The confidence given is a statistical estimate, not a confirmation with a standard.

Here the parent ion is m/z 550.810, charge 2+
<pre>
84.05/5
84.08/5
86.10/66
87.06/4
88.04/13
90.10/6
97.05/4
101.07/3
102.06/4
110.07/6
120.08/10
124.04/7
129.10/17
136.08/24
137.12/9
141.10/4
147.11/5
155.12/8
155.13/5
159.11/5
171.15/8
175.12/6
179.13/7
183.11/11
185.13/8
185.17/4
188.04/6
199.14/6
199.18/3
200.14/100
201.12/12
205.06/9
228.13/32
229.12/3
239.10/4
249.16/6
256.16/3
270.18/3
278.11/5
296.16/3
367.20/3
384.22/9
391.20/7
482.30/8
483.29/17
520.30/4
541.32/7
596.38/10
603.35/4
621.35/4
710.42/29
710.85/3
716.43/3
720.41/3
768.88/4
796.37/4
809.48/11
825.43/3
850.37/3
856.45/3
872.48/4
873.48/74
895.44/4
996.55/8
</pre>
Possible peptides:
  NIYNLVQAR(+10)	99%
Modifications: a heavy SILAC label on R9
Theoretical neutral mass: 1099.6014 Da
Intensity explained: 59%
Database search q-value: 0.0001
Protein match: Beag (beag, Q9VHH8)
Protein's organism: Drosophila melanogaster
Precursor neutral mass: 1099.605 Da
Residues whose order the peaks leave open: N1-I2
Fragment ions: a(2) = 200.14; y(7) = 873.48; imm. L/I = 86.10; b(2) = 228.13; y(6) = 710.42; imm. Y = 136.08; y(4) = 483.29; y(5) = 596.38; y(3) = 384.22; y(1) = 185.13; b(3) = 391.20; imm. Q-NH3 = 84.05; YN internal = 278.11; a(1) = 87.06; y(2) = 256.16; y(7)-NH3 = 856.45; imm. Q = 101.07; y(3)-NH3 = 367.20

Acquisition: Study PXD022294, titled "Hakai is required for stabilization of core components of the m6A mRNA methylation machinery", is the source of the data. Sample origin: Drosophila melanogaster. Sample details: strain: S2R+; material: cells; silac mix: Hakai knockdown (heavy) vs lacZ control knockdown (light), forward. Proteolytic enzyme: trypsin. Fragmentation by HCD; spectra measured on Q Exactive Plus.